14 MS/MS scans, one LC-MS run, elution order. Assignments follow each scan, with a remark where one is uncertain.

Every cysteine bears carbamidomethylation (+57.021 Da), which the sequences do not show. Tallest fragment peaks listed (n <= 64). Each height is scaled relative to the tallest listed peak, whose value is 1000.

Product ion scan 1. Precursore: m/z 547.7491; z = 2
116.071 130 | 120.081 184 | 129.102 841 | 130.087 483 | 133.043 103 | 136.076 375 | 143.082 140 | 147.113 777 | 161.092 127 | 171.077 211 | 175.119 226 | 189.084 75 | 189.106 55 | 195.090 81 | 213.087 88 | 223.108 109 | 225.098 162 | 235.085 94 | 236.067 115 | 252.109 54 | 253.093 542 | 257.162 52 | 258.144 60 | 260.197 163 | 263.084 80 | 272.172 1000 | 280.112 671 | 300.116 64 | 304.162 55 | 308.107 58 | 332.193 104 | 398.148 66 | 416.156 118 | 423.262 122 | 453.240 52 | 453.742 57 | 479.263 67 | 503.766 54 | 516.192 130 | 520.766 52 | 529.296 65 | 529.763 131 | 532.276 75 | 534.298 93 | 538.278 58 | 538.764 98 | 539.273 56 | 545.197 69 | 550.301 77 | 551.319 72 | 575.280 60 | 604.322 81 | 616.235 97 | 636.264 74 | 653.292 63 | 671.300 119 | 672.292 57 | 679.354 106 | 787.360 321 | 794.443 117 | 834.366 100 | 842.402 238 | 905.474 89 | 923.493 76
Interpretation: unassigned

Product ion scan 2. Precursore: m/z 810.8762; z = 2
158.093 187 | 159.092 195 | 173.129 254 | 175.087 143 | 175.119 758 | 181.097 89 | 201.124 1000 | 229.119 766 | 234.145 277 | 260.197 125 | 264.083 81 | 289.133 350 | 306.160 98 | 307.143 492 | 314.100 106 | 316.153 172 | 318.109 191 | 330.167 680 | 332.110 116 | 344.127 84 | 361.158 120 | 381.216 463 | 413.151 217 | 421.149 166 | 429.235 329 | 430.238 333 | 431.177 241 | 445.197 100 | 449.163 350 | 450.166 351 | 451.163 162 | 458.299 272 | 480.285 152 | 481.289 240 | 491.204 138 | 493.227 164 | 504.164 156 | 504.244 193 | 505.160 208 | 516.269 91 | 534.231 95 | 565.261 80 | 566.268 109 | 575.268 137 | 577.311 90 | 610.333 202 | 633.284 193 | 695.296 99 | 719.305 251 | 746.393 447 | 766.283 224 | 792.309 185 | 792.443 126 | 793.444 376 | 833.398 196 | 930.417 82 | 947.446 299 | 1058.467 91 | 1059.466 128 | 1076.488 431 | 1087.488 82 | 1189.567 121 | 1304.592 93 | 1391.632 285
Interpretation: VESDIENSLENNEK isolated at M+1 (very high)
Annotated peaks: 201.124 (a2); 229.119 (b2); 330.167 (int(SLE)); 1076.488 (y9); 947.446 (y8); 1391.632 (y12); 431.177 (b4); 833.398 (y7); 504.244 (y4); 633.284 (y5); 316.153 (b3); 1059.466 (y9-NH3); 1189.567 (y10); 332.110 (int(ESD)); 314.100 (int(ESD-H2O)); 445.197 (int(ESDI)); 1304.592 (y11); 1058.467 (y9-H2O); 930.417 (y8-NH3)

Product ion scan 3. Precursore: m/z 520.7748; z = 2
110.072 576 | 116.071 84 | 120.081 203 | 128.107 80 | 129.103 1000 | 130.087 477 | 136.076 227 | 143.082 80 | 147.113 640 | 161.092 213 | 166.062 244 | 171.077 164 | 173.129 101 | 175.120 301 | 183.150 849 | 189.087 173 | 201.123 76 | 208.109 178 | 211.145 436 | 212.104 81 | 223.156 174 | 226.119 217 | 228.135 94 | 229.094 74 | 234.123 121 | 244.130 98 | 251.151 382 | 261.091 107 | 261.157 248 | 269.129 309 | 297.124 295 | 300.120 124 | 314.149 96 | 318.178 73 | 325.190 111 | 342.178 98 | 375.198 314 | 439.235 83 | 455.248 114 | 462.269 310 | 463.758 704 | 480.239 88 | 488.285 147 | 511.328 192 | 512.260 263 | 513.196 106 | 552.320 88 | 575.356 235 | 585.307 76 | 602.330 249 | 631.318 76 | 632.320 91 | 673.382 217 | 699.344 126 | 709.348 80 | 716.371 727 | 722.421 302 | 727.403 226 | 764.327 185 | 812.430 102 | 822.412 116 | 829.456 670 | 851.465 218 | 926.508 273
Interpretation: TSEFISTVR isolated at M+1 (high)
Annotated peaks: 462.269 (y4); 722.421 (y6); 175.120 (y1); 575.356 (y5); 851.465 (y7); 161.092 (a2); 120.081 (immonium F); 189.087 (b2); 171.077 (b2-H2O); 300.120 (b3-H2O)

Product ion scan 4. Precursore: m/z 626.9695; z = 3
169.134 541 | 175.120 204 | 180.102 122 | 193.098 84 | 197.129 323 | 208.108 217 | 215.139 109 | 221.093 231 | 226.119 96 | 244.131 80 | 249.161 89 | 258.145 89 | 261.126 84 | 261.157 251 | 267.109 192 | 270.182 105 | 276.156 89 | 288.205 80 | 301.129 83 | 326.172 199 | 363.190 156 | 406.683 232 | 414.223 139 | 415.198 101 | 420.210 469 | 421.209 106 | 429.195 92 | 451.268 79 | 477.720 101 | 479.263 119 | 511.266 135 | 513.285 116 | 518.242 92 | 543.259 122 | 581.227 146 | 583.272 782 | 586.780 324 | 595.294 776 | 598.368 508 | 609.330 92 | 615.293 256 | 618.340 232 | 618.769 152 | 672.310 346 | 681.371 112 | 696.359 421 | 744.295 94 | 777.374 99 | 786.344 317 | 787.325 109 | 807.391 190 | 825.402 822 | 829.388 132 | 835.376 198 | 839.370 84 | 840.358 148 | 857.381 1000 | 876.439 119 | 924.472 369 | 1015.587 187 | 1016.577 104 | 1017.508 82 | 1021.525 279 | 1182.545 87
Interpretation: LYHEENAPVEIYGSEK isolated at M+1 (very high)
Annotated peaks: 857.381 (b7); 825.402 (y7); 583.272 (y5); 595.294 (y11-NH3++); 169.134 (int(PV-CO)); 420.210 (y4); 696.359 (y6); 924.472 (y8); 197.129 (int(PV)); 786.344 (b6); 1021.525 (y9); 221.093 (int(YG)); 326.172 (int(PVE)); 267.109 (int(HE)); 807.391 (y7-H2O); 363.190 (y3); 840.358 (b7-NH3); 511.266 (y9++); 829.388 (a7); 543.259 (b4); 421.209 (int(IYGS)); 477.720 (b8++); 429.195 (b7++); 258.145 (y2-H2O); 276.156 (y2); 249.161 (a2); 1182.545 (b10); 193.098 (int(YG-CO)); 839.370 (b7-H2O); 301.129 (int(YH))

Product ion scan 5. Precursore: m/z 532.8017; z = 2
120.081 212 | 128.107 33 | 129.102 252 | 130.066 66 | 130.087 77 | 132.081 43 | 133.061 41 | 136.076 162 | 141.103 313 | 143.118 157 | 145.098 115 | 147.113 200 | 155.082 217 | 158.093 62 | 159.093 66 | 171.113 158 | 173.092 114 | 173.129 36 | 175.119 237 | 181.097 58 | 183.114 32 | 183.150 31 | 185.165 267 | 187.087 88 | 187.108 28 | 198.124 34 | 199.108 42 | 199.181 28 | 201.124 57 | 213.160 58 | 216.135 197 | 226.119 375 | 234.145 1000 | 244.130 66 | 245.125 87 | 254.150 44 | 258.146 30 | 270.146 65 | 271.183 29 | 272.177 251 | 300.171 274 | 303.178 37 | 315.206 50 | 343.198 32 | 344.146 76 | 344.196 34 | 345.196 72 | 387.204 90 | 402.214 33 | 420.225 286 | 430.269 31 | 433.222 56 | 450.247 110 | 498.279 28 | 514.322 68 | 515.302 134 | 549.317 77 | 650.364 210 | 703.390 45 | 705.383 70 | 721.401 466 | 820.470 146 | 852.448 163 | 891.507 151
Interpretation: ATAVATVFGAR isolated at M+1 (very high)
Annotated peaks: 721.401 (y7); 226.119 (b3-H2O); 175.119 (y1); 155.082 (b2-H2O); 120.081 (immonium F); 650.364 (y6); 216.135 (a3); 891.507 (y9); 820.470 (y8); 145.098 (a2); 173.092 (b2); 450.247 (y4); 549.317 (y5); 244.130 (b3); 158.093 (y1-NH3); 433.222 (y4-NH3); 315.206 (a4); 703.390 (y7-H2O); 303.178 (y3); 343.198 (b4)

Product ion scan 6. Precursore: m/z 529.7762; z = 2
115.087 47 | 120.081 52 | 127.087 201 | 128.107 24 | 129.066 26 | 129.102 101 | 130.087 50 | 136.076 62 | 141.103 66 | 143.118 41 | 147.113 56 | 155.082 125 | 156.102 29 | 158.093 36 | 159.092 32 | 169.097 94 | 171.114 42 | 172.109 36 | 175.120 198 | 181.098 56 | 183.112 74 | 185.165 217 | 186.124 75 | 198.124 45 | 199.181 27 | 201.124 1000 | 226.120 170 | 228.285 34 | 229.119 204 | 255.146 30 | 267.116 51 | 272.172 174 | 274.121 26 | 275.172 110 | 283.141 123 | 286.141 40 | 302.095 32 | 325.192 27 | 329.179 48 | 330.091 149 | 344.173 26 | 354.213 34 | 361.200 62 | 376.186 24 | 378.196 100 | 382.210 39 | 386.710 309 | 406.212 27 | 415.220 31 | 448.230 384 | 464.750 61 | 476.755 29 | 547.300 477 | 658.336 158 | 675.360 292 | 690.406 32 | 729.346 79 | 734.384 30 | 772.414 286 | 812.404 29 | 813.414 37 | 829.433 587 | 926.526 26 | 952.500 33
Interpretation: DLGPQVSWR isolated at M+1 (very high)
Annotated peaks: 201.124 (a2); 829.433 (y7); 547.300 (y4); 448.230 (y3); 386.710 (y6++); 675.360 (y5); 772.414 (y6); 229.119 (b2); 127.087 (int(GP-CO)); 175.120 (y1); 226.120 (int(PQ)); 658.336 (y5-NH3); 155.082 (int(GP)); 283.141 (int(GPQ)); 378.196 (y6-NH3++); 361.200 (y2); 329.179 (y5-H2O++); 198.124 (int(PQ-CO)); 171.114 (int(LG)); 143.118 (int(LG-CO)); 286.141 (b3); 382.210 (int(GPQV)); 813.414 (y7-NH3 M+1); 158.093 (y1-NH3); 159.092 (immonium W); 415.220 (y7++); 812.404 (y7-NH3); 406.212 (y7-H2O++); 344.173 (y2-NH3); 274.121 (int(SW))

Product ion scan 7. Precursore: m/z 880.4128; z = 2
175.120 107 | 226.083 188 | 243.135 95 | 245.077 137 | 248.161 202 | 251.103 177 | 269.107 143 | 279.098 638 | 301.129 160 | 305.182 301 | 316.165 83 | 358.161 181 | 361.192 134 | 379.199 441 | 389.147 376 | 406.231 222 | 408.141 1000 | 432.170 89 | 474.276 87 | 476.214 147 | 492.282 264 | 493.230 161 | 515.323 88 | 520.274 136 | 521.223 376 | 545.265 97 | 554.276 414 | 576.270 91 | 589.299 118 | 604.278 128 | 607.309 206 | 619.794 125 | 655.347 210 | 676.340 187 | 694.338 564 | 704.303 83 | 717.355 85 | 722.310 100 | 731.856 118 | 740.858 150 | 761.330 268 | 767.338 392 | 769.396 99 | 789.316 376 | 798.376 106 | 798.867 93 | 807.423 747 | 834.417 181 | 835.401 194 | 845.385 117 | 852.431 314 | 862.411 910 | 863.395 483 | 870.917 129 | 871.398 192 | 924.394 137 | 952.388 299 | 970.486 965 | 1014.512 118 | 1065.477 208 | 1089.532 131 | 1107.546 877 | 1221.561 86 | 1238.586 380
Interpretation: YDELMHYLSSNTGTK isolated at M+1 (high)
Annotated peaks: 408.141 (b3); 970.486 (y9); 1107.546 (y10); 807.423 (y8); 279.098 (b2); 694.338 (y7); 554.276 (y10++); 1238.586 (y11); 521.223 (b4); 305.182 (y3); 952.388 (b7); 406.231 (y4); 1065.477 (b8); 607.309 (y6); 248.161 (y2); 871.398 (parent-NH3++); 676.340 (y12++); 358.161 (int(DEL)); 251.103 (a2); 493.230 (a4); 301.129 (int(HY)); 740.858 (y13++); 269.107 (int(MH)); 245.077 (int(DE)); 924.394 (a7); 520.274 (y5); 1089.532 (y10-H2O); 619.794 (y11++); 731.856 (y13-H2O++); 589.299 (y6-H2O); 798.376 (y14++); 243.135 (int(EL)); 432.170 (int(MHY)); 1221.561 (y11-NH3)

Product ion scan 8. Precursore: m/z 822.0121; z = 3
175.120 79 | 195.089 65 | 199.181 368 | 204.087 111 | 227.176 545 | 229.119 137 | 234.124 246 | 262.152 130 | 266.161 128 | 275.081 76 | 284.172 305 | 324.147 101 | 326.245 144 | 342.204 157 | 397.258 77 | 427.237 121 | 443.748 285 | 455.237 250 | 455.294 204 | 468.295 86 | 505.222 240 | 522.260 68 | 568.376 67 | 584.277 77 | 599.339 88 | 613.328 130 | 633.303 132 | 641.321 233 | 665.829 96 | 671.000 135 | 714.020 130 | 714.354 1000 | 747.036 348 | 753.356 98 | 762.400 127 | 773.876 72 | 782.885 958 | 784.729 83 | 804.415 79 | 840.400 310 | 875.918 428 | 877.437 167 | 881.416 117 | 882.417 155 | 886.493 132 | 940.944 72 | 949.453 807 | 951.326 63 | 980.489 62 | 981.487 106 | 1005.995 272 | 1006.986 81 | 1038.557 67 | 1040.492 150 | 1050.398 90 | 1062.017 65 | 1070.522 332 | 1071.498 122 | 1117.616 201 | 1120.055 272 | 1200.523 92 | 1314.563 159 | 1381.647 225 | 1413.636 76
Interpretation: FGQDCNGDGVVNCYDYMAIHK isolated at M+1 (high)
Annotated peaks: 284.172 (y2); 1314.563 (y10); 1040.492 (y8); 266.161 (y2-H2O); 762.400 (y6); 1200.523 (y9); 1050.398 (b10); 599.339 (y5); 468.295 (y4); 397.258 (y3); 1413.636 (y11); 951.326 (b9)

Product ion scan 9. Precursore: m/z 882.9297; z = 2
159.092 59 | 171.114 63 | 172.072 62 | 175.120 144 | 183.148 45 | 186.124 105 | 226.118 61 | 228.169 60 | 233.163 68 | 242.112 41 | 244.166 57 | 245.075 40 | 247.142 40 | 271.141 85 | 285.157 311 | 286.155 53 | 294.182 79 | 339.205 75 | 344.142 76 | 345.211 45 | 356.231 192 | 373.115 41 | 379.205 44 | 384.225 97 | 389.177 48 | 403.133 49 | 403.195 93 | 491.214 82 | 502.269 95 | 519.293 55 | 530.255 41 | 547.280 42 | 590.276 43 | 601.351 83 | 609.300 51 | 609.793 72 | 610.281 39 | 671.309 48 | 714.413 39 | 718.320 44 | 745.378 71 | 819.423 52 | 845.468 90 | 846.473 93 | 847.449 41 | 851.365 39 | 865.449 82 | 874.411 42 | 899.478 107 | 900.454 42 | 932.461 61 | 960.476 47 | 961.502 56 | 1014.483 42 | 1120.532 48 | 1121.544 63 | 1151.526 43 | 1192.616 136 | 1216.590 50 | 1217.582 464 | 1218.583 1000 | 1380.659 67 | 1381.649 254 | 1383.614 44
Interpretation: LGNVYPCDMIGGQIAR isolated at M+1 (high)
Annotated peaks: 1218.583 (y11 M+1); 1217.582 (y11); 285.157 (b3); 356.231 (a4); 175.120 (y1); 384.225 (b4); 846.473 (y8 M+1); 845.468 (y8); 271.141 (int(GNV)); 601.351 (y6); 1380.659 (y12); 1121.544 (y10 M+1); 171.114 (b2); 519.293 (a5); 609.300 (y11++); 1120.532 (y10); 547.280 (b5); 530.255 (b5-NH3)

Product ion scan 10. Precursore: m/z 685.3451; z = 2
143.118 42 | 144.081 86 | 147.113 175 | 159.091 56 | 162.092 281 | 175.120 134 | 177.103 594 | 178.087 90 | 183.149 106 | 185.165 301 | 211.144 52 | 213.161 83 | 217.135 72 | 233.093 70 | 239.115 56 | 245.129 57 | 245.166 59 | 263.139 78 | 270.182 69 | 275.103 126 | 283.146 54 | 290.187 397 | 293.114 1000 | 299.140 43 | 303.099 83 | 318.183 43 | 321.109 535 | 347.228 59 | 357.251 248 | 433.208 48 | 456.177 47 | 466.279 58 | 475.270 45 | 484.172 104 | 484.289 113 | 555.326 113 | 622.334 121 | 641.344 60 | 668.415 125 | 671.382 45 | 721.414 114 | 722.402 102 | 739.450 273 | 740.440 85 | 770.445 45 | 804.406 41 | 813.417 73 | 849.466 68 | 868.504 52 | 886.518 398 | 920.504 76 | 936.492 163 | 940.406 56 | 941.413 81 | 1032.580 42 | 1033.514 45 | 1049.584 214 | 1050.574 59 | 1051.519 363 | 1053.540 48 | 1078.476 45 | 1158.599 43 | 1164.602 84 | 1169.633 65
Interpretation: [+42.0106]-DYYFALAHTVK (moderate)
Annotated peaks: 293.114 (a2); 321.109 (b2); 886.518 (y8); 739.450 (y7); 1049.584 (y9); 147.113 (y1); 668.415 (y6); 555.326 (y5); 484.289 (y4); 484.172 (b3); 303.099 (b2-H2O); 347.228 (y3); 466.279 (y4-H2O); 868.504 (y8-H2O); 456.177 (a3)

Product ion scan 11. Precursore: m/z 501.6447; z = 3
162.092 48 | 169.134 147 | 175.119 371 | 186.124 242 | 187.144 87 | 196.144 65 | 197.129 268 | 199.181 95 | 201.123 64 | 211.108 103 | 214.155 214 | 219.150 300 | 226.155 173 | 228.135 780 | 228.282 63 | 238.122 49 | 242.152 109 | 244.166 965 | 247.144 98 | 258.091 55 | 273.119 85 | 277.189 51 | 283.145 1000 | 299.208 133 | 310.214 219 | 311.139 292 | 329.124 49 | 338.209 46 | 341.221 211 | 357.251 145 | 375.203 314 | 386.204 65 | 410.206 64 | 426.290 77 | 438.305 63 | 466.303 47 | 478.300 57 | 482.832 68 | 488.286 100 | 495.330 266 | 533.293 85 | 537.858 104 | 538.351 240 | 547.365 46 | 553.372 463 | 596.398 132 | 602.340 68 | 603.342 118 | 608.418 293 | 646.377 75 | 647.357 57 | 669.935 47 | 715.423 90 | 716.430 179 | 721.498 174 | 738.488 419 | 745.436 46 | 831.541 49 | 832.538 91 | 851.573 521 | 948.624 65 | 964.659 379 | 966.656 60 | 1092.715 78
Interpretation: YFVQILGKPVLPK isolated at M+1 (very high)
Annotated peaks: 283.145 (a2); 244.166 (y2); 228.135 (int(VQ)); 851.573 (y8); 553.372 (y5); 738.488 (y7); 964.659 (y9); 375.203 (int(FVQ)); 219.150 (int(FV-CO)); 311.139 (b2); 197.129 (int(PV)); 186.124 (int(GK)); 538.351 (y10-NH3++); 310.214 (int(PVL)); 214.155 (int(QI-CO)); 341.221 (int(VQI)); 226.155 (y2-H2O); 169.134 (int(PV-CO)); 357.251 (y3); 299.208 (int(LGK)); 596.398 (y11++); 242.152 (int(QI)); 488.286 (int(FVQI)); 247.144 (int(FV)); 1092.715 (y10); 426.290 (y8++); 482.832 (y9++); 410.206 (b3); 438.305 (y4-H2O); 277.189 (y5++); 669.935 (y12++)

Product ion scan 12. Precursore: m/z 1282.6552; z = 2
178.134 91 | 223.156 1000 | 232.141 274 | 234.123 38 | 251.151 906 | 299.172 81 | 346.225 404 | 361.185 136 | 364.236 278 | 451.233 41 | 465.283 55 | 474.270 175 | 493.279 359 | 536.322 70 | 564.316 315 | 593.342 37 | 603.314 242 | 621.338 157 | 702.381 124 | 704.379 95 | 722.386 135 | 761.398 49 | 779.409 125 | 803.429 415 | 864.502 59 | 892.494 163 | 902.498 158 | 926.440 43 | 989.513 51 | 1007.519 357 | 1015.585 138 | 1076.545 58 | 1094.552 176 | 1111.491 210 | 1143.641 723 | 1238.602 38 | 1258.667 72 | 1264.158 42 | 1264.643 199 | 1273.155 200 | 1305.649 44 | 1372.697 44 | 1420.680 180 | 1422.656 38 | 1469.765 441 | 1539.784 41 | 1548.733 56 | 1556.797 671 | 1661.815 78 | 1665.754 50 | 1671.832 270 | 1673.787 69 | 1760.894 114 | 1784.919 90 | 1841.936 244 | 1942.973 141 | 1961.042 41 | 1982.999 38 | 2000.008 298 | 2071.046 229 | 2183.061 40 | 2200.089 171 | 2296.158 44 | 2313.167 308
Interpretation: HILEAGTGLDSPNDGALVTVELEGR isolated at M+1 (very high)
Annotated peaks: 223.156 (a2); 251.151 (b2); 1143.641 (y11); 1556.797 (y15); 1469.765 (y14); 803.429 (y7); 346.225 (b3-H2O); 493.279 (b4); 1007.519 (b10); 564.316 (b5); 2313.167 (y23); 2000.008 (y20); 364.236 (b3); 232.141 (y2); 1671.832 (y16); 1841.936 (y18); 603.314 (y5); 2071.046 (y21); 1273.155 (parent-H2O++); 1420.680 (b14); 1094.552 (b11); 474.270 (y4); 2200.089 (y22); 892.494 (b9); 902.498 (y8); 621.338 (b6); 1942.973 (y19); 1015.585 (y9); 361.185 (y3); 722.386 (b7); 779.409 (b8); 702.381 (y6); 1760.894 (b18); 704.379 (b7-H2O); 1784.919 (y17); 1661.815 (b17); 1258.667 (y12); 536.322 (a5); 864.502 (a9); 1076.545 (b11-H2O); 1548.733 (b16); 465.283 (a4); 989.513 (b10-H2O); 761.398 (b8-H2O); 2296.158 (y23-NH3); 1305.649 (b13); 1539.784 (y15-NH3); 2183.061 (y22-NH3); 593.342 (a6)

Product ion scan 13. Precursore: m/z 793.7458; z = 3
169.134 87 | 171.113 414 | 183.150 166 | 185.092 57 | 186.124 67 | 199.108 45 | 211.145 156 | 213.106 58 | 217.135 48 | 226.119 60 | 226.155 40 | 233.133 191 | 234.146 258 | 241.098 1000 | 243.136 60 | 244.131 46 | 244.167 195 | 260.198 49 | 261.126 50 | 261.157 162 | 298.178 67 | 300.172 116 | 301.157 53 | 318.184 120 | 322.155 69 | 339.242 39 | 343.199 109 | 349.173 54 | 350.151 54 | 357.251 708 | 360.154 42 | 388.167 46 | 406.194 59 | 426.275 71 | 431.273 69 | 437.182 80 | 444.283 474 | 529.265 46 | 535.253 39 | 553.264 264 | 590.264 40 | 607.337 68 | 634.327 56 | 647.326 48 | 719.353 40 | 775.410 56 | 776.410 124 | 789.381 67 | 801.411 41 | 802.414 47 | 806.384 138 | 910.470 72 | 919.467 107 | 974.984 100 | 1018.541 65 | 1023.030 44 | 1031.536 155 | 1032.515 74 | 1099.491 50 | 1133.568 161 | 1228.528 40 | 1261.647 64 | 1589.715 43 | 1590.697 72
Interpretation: [+42.0106]-FKIETETNLKDVLSNMNVNK (moderate); else FK[+42.0106]IETETNLKDVLSNMNVNK (very low)
The fragments leave the site open.
Annotated peaks under the best match: 261.157 (y2); 1133.568 (y10); 1031.536 (y18++); 806.384 (y7); 318.184 (b2); 300.172 (b2-H2O); 343.199 (y3-NH3); 919.467 (y8); 974.984 (y17++); 910.470 (y16++); 431.273 (b3); 1018.541 (y9); 1261.647 (y11); 301.157 (b2-NH3); 244.131 (y2-NH3); 1023.030 (y18-NH3++); 719.353 (y6)

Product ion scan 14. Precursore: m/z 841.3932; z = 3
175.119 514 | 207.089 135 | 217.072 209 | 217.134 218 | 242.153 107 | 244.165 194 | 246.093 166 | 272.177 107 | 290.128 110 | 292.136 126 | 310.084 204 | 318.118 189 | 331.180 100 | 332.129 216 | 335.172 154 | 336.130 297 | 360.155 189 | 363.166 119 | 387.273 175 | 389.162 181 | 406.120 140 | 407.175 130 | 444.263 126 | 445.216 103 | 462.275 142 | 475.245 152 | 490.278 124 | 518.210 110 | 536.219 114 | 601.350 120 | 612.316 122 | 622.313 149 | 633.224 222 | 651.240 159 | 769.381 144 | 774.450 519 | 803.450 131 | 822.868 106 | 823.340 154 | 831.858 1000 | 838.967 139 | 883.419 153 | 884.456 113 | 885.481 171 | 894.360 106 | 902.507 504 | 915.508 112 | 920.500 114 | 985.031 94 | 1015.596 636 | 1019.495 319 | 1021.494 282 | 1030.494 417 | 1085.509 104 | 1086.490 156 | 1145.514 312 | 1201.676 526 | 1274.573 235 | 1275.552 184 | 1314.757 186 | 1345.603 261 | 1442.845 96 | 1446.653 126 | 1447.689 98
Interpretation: MNCM[+15.9949]EYAYQLWLQGSKDIVR isolated at M+1 (very high)
Annotated peaks: 1015.596 (y9); 1201.676 (y10); 774.450 (y7); 175.119 (y1); 902.507 (y8); 1314.757 (y11); 387.273 (y3); 885.481 (y8-NH3); 246.093 (b2); 406.120 (b3); 838.967 (y14++); 803.450 (y13++); 601.350 (y10++); 363.166 (int(AYQ)); 920.500 (y15++); 1442.845 (y12); 985.031 (y16++)

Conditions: Taxonomy: Bombyx mori. Conditions of this sample: material: whole animal; time: pupa, day 3 post-pupation; stage: pupa. Digestion protease: trypsin. Spectra from Orbitrap Exploris 480, fragmentation method HCD.